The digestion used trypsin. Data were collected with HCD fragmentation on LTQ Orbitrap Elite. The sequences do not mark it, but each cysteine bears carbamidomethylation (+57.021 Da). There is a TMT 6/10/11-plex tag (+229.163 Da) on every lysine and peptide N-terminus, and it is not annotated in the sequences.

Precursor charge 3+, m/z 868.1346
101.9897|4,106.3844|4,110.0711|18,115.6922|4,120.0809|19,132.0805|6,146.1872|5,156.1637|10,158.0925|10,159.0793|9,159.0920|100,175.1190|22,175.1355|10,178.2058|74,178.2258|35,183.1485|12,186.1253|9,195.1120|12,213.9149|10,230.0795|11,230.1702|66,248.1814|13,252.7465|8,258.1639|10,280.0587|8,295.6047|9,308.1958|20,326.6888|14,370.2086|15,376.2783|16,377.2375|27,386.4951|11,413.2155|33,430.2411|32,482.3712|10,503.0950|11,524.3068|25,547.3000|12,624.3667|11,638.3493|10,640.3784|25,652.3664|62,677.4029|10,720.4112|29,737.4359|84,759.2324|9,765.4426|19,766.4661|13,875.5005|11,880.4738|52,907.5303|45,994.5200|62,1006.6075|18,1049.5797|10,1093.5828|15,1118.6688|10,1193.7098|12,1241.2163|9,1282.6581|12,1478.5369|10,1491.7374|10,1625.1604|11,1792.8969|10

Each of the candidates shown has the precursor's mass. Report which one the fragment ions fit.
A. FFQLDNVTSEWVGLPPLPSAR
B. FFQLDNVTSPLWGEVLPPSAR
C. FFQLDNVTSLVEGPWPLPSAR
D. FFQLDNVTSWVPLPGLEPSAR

FFQLDNVTSEWVGLPPLPSAR, listed as A.

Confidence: confident
Marked peaks:
mz,ion
120.0809,F immonium
158.0925,y1-17
159.0920,W immonium
175.1190,y1
195.1120,int(PP)
230.0795,int(DN)
230.1702,cleaved tag
308.1958,int(LPP)
377.2375,b1
413.2155,y4-17
430.2411,y4
524.3068,b2
624.3667,a3
640.3784,y6
652.3664,b3
720.4112,y7-17
737.4359,y7
765.4426,b4
880.4738,b5
907.5303,y9
994.5200,b6
1006.6075,y10
1093.5828,b7